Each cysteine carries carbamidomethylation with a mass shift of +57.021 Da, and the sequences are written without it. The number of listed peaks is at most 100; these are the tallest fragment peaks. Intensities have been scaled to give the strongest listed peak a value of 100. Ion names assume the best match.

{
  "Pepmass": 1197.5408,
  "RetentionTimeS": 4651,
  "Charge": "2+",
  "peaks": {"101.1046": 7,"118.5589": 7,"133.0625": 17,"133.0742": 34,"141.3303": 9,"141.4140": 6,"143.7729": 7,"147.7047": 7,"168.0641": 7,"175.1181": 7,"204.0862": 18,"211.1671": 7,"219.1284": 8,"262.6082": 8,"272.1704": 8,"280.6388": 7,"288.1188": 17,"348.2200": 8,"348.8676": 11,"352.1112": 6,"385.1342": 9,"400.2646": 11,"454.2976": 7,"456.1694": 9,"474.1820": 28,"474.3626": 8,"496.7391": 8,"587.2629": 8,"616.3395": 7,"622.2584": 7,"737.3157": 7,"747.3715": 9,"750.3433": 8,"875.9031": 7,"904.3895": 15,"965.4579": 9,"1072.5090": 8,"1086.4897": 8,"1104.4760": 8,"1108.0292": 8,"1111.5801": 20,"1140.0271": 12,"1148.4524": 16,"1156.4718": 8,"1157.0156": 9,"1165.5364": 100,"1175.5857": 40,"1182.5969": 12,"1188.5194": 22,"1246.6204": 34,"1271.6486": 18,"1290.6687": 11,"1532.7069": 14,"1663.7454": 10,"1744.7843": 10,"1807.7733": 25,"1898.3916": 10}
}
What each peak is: y3 +RPK (400.26), y5 +SE (616.34), y6 +M (747.37), y8 +AM[+15.9949] (965.46), y10 +PL (1175.59), y11 +A (1246.62), y14 +GND (1532.71), y15 +M (1663.75), y16(2+) +S (875.90), y22(2+) (1140.03), b5 (474.18), b6 +L (587.26), b12 (1148.45), y10-64 (1111.58), y22-64(2+) (1108.03), b4-18 (385.13), b5-18 (456.17), parent-64(2+) (1165.54), parent-18(2+) (1188.52), internal ASE (288.12)
Proposed peptides:
* DASEALGSMGNDAPLAM[+15.9949]MSERPK | 0.85
* DASEALGSMGNDAPLAMM[+15.9949]SERPK | 0.15
Same sequence; the site is what is uncertain.
Modifications: oxidation on M17
Monoisotopic mass: 2393.0661 Da
Share of listed intensity explained: 51%
Bonds covered: 12 of 22
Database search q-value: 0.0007
Stretches of unproven order: A2-A5, G10-D12, P14-L15, A16-M17, S19-E20, R21-K23

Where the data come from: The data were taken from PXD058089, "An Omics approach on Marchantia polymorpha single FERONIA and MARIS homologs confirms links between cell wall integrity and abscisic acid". This one is from Marchantia polymorpha. Recorded for this sample: run type: fraction series; material: thallus with rhizoids; pooled conditions: Tak-1, Tak-2, Mpfer-1, Mpmri-1; extract: strong cation exchange fractionation; fraction: SCX fraction 6. Enzyme used for proteolysis: trypsin. MS2 spectra: HCD, acquired on Q Exactive Plus.